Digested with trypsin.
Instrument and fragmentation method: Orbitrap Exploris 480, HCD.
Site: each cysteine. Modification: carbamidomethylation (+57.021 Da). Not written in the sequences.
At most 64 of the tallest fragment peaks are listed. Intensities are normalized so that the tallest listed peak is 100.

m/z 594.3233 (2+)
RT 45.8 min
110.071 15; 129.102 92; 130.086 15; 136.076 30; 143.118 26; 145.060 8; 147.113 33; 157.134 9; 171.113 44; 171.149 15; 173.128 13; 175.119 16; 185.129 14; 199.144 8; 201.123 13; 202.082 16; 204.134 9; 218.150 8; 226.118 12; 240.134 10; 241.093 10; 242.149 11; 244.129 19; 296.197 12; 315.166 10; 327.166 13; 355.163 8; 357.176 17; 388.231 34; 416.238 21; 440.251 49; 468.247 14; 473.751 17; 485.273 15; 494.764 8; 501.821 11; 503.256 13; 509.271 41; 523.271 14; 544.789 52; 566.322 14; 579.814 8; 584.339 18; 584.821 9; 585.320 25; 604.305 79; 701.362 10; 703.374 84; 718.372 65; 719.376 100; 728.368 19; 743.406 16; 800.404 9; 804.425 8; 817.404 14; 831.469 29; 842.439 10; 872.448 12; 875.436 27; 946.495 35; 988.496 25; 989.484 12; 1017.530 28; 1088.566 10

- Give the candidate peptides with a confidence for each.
  - VAADKVTDAAAR	99%

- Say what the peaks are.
  175.119: y1, 388.231: y4, 503.256: y5, 604.305: y6, 703.374: y7, 831.469: y8, 416.238: y8(2+), 946.495: y9, 473.751: y9(2+), 1017.530: y10, 509.271: y10(2+), 1088.566: y11, 544.789: y11(2+), 171.113: b2, 242.149: b3, 357.176: b4, 485.273: b5, 584.339: b6, 468.247: b5-17, 143.118: a2, 585.320: p-18(2+), 173.128: internal VT-28, 201.123: internal VT, 244.129: internal DK, 315.166: internal ADK